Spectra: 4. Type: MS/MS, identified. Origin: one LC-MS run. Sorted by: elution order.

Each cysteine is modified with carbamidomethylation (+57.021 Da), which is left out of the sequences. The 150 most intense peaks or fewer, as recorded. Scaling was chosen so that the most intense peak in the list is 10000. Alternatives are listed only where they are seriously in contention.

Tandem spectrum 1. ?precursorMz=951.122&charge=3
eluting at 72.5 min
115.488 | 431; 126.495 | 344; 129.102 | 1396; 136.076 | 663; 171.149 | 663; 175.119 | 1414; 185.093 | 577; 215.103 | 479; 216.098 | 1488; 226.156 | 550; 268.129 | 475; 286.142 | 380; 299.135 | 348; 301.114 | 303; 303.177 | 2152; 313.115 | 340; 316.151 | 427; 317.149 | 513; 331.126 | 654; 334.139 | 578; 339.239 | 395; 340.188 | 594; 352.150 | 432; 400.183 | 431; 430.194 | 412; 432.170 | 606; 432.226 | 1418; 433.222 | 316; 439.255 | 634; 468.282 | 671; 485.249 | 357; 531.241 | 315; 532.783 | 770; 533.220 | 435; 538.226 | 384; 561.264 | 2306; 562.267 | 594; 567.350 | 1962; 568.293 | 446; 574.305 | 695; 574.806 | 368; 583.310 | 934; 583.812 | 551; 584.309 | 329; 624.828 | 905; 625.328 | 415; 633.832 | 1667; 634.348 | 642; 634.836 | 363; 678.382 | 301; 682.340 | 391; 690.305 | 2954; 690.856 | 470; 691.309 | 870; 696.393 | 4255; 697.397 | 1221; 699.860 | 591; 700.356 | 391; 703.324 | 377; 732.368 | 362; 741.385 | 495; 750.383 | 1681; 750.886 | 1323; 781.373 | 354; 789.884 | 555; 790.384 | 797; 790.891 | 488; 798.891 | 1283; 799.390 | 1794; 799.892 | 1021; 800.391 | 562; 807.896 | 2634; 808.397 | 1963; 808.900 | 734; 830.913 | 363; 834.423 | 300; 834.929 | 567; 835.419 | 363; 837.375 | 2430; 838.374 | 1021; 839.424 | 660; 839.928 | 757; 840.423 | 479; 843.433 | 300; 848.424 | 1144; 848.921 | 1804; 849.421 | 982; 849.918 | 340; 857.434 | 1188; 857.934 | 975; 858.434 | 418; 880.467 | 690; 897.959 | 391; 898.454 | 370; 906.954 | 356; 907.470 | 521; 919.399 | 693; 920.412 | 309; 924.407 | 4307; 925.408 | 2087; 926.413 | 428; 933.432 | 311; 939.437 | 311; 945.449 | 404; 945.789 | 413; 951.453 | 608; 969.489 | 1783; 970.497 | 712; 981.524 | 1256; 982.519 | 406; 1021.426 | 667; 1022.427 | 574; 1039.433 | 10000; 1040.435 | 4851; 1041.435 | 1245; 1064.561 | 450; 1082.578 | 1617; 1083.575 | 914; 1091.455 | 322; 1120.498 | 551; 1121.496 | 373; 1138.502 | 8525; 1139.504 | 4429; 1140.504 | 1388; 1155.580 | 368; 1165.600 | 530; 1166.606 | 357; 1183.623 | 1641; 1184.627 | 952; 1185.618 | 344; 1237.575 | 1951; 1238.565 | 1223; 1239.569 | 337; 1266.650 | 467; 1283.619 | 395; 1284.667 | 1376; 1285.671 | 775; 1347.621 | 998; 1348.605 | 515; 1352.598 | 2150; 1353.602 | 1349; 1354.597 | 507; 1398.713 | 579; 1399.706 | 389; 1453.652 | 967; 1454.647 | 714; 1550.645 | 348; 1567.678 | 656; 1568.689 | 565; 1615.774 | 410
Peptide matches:
1. KPLEVEPSTTTTNTDVVDSFEEEQR: 99%
Labelled peaks: y1 175.119; internal-PS 185.093; internal-DV 215.103; internal-TN 216.098; b2 226.156; internal-PST-H2O 268.129; internal-PST 286.142; y2 303.177; internal-NTD-H2O 313.115; internal-TDV 316.151; internal-NTD 331.126; b3 339.239; b6-NH3++ 340.188; internal-NTDV 430.194; internal-TNTD 432.170; internal-PLEV 439.255; b4 468.282; b10-H2O++ 532.783; y4 561.264; y4 M+1 562.267; b5 567.350; b11-H2O++ 583.310; b11-H2O++ M+1 583.812; b11-H2O++ M+2 584.309; b12-H2O++ 633.832; b6-H2O 678.382; y5 690.305; b13-H2O++ 690.856; y5 M+1 691.309; b6 696.393; b6 M+1 697.397; b13++ 699.860; b13++ M+1 700.356; b14-H2O++ 741.385; b14++ 750.383; b14++ M+1 750.886; b15-H2O++ 798.891; b15-NH3++ 799.390; b15-NH3++ M+1 799.892; b15-NH3++ M+2 800.391; b15++ 807.896; b15++ M+1 808.397; b15++ M+2 808.900; y6 837.375; y22+++ 838.374; b16-H2O++ 848.424; b16-NH3++ 848.921; b16-NH3++ M+1 849.421; b16-NH3++ M+2 849.918; b16++ 857.434; b16++ M+1 857.934; b16++ M+2 858.434; b17-H2O++ 897.959; b17-H2O++ M+1 898.454; y7 924.407; y7 M+1 925.408; y7 M+2 926.413; parent-NH3+++ 945.449; parent-NH3+++ M+1 945.789; b9 981.524; b9 M+1 982.519; y8-H2O 1021.426; y8-H2O M+1 1022.427; y8 1039.433; y8 M+1 1040.435; y8 M+2 1041.435; b10-H2O 1064.561; b10 1082.578; b10 M+1 1083.575; y9-H2O 1120.498; y9-H2O M+1 1121.496; y9 1138.502; y9 M+1 1139.504; y9 M+2 1140.504; b11-H2O 1165.600; b11-H2O M+1 1166.606; b11 1183.623; b11 M+1 1184.627; y10 1237.575; b12-H2O 1266.650; b12 1284.667; b12 M+1 1285.671; y11 1352.598; y11 M+1 1353.602; y11 M+2 1354.597; b13 1398.713; b13 M+1 1399.706; y12 1453.652; y12 M+1 1454.647; y13 1567.678; y13 M+1 1568.689

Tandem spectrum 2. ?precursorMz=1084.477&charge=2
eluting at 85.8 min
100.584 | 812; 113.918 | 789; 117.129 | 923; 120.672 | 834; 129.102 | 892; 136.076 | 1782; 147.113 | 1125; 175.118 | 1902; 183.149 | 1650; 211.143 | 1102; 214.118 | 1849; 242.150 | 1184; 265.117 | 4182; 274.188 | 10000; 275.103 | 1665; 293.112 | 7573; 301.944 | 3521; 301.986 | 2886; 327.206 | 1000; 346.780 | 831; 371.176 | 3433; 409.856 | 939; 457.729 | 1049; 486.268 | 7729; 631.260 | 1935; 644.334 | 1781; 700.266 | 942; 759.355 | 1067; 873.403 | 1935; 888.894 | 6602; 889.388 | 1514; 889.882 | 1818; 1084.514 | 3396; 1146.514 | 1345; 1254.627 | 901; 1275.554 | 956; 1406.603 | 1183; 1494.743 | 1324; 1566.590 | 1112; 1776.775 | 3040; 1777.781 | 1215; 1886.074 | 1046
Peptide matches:
1. EYVPLCMECLNDGTPDVR: 99%
Labelled peaks: imm. Y 136.076; y1 175.118; internal-PL-CO 183.149; internal-PL 211.143; a2 265.117; y2 274.188; b2-H2O 275.103; b2 293.112; internal-PLC 371.176; y4 486.268; internal-PLCME 631.260; y6 644.334; y7 759.355; y8 873.403; y15++ 888.894; y15++ M+1 889.388; y10 1146.514; y11 1275.554; y12 1406.603; y15 1776.775; y15 M+1 1777.781

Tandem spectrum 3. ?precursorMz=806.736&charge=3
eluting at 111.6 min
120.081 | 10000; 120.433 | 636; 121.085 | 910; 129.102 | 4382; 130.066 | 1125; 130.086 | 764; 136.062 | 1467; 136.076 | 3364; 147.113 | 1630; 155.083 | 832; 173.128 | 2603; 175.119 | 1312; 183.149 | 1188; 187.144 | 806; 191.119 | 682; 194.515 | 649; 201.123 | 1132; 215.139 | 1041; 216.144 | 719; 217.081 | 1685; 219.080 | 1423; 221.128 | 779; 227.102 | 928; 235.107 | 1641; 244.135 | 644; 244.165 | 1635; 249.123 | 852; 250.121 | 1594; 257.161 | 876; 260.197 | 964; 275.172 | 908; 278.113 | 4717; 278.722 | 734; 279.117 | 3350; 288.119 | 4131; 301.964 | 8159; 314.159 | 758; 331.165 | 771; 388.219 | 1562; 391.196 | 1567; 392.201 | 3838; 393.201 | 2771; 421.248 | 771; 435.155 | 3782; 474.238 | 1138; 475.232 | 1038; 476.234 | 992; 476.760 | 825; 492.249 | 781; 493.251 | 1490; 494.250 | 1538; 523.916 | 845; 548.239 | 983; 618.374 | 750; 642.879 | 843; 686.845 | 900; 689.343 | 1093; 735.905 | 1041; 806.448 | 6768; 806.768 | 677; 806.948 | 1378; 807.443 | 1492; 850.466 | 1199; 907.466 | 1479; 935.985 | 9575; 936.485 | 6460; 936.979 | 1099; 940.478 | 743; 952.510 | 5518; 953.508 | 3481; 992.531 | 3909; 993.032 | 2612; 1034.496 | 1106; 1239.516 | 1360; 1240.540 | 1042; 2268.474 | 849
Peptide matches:
1. TDAM[Oxidation]LGDDIADLLPELRPYQR: 90%
Labelled peaks: imm. Y 136.076; y1 175.119; b2 217.081; b3 288.119; b4 435.155; b5 548.239; y10++ 642.879; y12++ 735.905; y15++ 907.466; y16++ 935.985; y16++ M+1 936.485; y16++ M+2 936.979; y17++ 992.531; y17++ M+1 993.032

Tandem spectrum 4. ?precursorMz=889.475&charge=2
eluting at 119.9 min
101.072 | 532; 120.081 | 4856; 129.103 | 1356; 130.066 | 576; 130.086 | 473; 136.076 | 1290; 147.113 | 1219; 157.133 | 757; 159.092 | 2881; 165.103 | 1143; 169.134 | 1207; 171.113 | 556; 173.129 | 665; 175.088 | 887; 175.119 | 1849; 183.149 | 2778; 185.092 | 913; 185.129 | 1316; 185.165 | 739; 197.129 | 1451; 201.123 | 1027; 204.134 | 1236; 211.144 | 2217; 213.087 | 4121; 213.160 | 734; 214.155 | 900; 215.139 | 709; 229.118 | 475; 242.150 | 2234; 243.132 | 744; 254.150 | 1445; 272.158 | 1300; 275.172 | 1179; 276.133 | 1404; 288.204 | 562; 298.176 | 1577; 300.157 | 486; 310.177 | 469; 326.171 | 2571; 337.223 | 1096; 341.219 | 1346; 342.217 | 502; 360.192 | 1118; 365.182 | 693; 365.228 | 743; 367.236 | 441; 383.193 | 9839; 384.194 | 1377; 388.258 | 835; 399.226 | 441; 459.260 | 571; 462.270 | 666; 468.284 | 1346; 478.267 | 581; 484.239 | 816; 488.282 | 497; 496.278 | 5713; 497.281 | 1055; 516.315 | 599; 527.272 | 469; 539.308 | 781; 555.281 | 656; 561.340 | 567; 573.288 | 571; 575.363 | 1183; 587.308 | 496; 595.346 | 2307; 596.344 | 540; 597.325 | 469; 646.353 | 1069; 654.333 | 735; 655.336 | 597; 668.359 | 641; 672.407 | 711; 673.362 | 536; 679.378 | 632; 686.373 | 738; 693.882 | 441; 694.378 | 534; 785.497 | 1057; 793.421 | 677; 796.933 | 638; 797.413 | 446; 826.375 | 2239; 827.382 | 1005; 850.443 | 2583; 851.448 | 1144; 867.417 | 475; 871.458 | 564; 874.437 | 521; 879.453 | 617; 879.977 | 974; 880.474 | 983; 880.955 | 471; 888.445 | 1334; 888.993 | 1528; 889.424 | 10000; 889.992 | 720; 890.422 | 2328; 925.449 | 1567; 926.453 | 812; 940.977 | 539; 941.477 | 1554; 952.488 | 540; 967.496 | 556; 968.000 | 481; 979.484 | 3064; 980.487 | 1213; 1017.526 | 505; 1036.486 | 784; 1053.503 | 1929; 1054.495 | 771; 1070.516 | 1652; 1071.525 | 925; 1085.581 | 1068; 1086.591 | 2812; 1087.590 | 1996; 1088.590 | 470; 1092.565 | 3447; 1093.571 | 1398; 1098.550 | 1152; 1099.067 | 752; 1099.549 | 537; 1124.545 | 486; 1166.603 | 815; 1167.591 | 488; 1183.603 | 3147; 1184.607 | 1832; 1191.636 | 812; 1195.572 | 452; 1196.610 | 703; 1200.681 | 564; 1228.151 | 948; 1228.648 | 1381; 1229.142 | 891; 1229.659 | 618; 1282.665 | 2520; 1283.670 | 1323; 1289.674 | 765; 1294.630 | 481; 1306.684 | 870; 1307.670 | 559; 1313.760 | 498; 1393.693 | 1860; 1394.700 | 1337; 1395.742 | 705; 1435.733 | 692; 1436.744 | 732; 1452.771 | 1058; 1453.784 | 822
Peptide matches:
1. IASISDVIEGFASEALR: 99%
Labelled peaks: imm. F 120.081; a2 157.133; y1 175.119; b2 185.129; b3-H2O 254.150; b3 272.158; internal-GFA 276.133; y2 288.204; internal-IEG 300.157; y3-NH3 342.217; b4-H2O 367.236; internal-VIEG 399.226; y4 488.282; b6 587.308; y6 646.353; b7-H2O 668.359; b7 686.373; y7 793.421; y15++ 797.413; y8 850.443; y8 M+1 851.448; parent-NH3++ 880.955; y9 979.484; y9 M+1 980.487; y10 1092.565; y10 M+1 1093.571; y11 1191.636; y13 1393.693; y13 M+1 1394.700

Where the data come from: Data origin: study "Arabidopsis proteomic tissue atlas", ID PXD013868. Derived from Arabidopsis thaliana. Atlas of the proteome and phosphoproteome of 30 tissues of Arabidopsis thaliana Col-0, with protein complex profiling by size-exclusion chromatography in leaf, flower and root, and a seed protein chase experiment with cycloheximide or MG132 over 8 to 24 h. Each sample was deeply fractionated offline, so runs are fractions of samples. Cleaved with trypsin. Run on Q Exactive HF, fragmented with HCD.